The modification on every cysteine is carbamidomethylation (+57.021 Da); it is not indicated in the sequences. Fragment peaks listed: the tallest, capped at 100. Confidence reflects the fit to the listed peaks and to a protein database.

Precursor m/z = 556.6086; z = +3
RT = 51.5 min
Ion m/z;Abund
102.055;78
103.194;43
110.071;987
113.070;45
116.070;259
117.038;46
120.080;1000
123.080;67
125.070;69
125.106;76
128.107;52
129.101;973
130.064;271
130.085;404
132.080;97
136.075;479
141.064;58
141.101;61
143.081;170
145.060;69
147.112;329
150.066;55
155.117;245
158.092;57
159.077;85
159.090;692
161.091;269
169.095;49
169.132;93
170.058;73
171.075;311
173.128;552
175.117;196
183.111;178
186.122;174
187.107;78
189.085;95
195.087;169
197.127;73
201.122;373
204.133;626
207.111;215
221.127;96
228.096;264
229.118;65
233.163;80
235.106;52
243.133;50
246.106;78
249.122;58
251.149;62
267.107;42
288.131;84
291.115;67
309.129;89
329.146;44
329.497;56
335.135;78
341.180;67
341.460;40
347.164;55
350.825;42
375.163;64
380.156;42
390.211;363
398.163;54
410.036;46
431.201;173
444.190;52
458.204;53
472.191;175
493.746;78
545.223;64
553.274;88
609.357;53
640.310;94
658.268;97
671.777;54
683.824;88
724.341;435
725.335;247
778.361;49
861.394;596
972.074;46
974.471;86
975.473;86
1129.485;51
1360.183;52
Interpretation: LSTSGTFIHGNYWGK
ID confidence: near certain
PTMs: none
Chemical formula: C77H110N20O22
Calculated monoisotopic mass: 1666.8104 Da
Precursor mass error: -3.8 ppm
Share of listed intensity explained: 72%
Bonds covered: 10 of 14
Protein match: Lipoprotein (SCO4934, Q9EWW2)
Measured neutral mass: 1666.804 Da
Fragment matches:
110.07,immonium H
120.08,immonium F
129.10,y1-H2O
130.09,y1-NH3
136.08,immonium Y
141.06,int. GT-H2O
145.06,int. SG
147.11,y1
159.08,int. GT
159.09,immonium W
161.09,int. ST-CO
171.08,int. ST-H2O
173.13,a2
183.11,b2-H2O
186.12,y2-H2O
187.11,y2-NH3
189.09,int. ST
195.09,int. HG
201.12,b2
204.13,y2
221.13,int. TF-CO
228.10,int. TSG-H2O
246.11,int. TSG
249.12,int. TF
251.15,int. IH
309.13,int. HGN
335.14,int. GNY
390.21,y3
431.20,y7²⁺
472.19,int. HGNY
553.27,y4
640.31,y11²⁺
683.82,y12²⁺
724.34,y6
861.39,y7
974.47,y8
975.47,y8 iso1

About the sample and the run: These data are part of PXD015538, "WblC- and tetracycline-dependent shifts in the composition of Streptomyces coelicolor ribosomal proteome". The sample material stems from Streptomyces coelicolor A3(2). Recorded for this sample: strain: A3(2); material: 70S ribosome fraction; genotype: wblC deletion mutant; treatment: tetracycline; dose: 0.25 µg/ml; time: 2 h. The peptides come from proteins digested with trypsin. Spectra were recorded on Q Exactive using HCD fragmentation.